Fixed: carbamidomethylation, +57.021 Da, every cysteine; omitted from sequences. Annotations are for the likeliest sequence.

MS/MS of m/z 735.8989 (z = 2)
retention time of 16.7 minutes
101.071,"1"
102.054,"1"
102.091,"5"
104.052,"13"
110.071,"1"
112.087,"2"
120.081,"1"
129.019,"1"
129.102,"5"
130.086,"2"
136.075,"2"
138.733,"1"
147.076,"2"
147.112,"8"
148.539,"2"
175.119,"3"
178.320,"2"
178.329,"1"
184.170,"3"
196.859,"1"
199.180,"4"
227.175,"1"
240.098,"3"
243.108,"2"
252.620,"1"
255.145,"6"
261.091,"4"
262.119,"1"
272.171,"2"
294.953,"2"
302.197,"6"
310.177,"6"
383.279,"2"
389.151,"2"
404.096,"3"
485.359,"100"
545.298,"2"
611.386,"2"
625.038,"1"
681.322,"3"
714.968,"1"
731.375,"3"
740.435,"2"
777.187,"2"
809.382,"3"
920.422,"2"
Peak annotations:
mz,ion
175.119,y1 +R
272.171,y2 +P
545.298,y5 +SVS
731.375,y7 +GE
227.175,b2 +LI
383.279,b3 +R
611.386,b5 +VE
740.435,b6 +E
255.145,y2-NH3
199.180,a2
102.054,Imm-E
112.087,Imm-R-NH3
Sequences that fit:
1. LIRVEEGESVSPR: 0.90
Precursor mass error: -0.4 ppm; Share of listed intensity explained: 14%; Bonds covered: 7 of 12; Observed mass: 1469.783 Da

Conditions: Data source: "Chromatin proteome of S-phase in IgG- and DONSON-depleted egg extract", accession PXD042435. Sample source (organism): Xenopus laevis. Sample conditions: material: egg extract replicating chromatin; fraction: band 05. Proteolytic enzyme: trypsin. Mass spectrometer: Orbitrap Fusion Lumos.